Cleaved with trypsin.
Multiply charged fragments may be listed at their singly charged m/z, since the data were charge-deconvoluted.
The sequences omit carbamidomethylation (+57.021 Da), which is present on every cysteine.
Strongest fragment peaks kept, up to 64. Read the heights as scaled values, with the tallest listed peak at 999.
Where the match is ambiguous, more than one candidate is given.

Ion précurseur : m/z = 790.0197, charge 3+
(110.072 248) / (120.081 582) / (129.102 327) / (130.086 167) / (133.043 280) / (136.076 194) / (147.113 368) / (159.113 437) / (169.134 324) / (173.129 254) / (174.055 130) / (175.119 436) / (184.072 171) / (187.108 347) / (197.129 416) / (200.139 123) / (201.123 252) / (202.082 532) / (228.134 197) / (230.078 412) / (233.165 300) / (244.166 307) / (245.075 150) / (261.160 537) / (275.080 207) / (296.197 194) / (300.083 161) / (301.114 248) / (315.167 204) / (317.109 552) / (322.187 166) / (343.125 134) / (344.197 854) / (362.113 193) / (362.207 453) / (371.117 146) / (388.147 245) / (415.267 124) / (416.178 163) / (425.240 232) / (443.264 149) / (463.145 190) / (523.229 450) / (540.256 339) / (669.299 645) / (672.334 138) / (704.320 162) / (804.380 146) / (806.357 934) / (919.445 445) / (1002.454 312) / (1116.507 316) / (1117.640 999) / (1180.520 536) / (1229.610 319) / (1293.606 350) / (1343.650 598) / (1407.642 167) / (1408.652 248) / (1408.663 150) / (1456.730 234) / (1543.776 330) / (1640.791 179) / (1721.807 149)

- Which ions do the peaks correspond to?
  y1 +R (175.119); y2 +F (322.187); y3 +W[Dioxidation] (540.256); y4 +E (669.299); y5 +H (806.357); y6 +L (919.445); y8 +NM[Oxidation] (1180.520); y9 +L (1293.606); y10 +N (1407.642); y12^2 +SI (804.380); y13 +N (1721.807); b2 +VS (187.108); b4 +ND (416.178); y3-NH3 (523.229); y9-CH4SO (1229.610); y10-CH4SO (1343.650); y11-CH4SO (1456.730); a2 (159.113); internal NDA (301.114); internal NSI (315.167); internal SND (317.109); internal CNS (362.113); internal SNDA (388.147); imm. H (110.072); imm. F (120.081); imm. C(cam) (133.043); y10 isotope (1408.652)

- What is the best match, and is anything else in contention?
  VSNDACNSINLNM[Oxidation]LHEW[Dioxidation]FR
P(correct): 0.90

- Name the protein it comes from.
  Caspase-8 (LOC118266881, A0A9R0F293, Spodoptera frugiperda), residues 69 to 87; number of other genes with the same peptide: 1.

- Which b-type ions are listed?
  b2 and b4.

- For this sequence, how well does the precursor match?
  The mass error is 0.0 ppm, as the calculated m/z is 790.0197.

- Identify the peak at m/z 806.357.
  m/z 806.357 is due to y5, that is, the last 5 residues (HEWFR), charge 1+.